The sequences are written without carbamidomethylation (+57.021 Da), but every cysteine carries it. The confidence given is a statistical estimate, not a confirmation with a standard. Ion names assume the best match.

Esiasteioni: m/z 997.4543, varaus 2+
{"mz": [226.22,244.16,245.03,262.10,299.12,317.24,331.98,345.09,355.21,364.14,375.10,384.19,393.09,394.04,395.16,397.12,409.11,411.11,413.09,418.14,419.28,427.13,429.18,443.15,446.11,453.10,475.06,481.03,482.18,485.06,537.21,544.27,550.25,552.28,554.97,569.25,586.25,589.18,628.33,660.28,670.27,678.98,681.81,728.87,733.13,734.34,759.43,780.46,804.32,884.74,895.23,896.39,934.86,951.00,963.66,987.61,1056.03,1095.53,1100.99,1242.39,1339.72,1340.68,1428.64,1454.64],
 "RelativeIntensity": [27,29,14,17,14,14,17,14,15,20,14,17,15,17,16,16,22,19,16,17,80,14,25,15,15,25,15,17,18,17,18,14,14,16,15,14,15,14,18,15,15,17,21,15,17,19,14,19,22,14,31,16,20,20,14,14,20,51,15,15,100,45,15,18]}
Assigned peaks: 419.28 = y3 +PFR, 780.46 = y6 +VFD, 895.23 = y7 +D, 1095.53 = y9 +SI, 1339.72 = y11 +PF, 1454.64 = y12 +D, 262.10 = b3 +SSS, 393.09 = b4 +M, 244.16 = b3-H2O, 375.10 = b4-H2O, 734.34 = b7-H2O, 896.39 = y7 isotope, 1340.68 = y11 isotope
Best hit: SSSMFDPFSIDVFDPFR (firm, 99%)
PTMs: none
Molecular formula: C92H128N20O28S
Monoisotopic mass: 1992.8928 Da
Error: +0.6 ppm
Explained intensity: 35%
Bonds covered: 8 of 16
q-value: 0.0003

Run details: The specimen is from Solanum lycopersicum. Experimental condition: strain: Micro-Tom; material: fruit plastoglobules. The peptides come from proteins digested with trypsin. Which instrument? Orbitrap Exploris 480. MS2 resolution: low (0.5 m/z tolerance).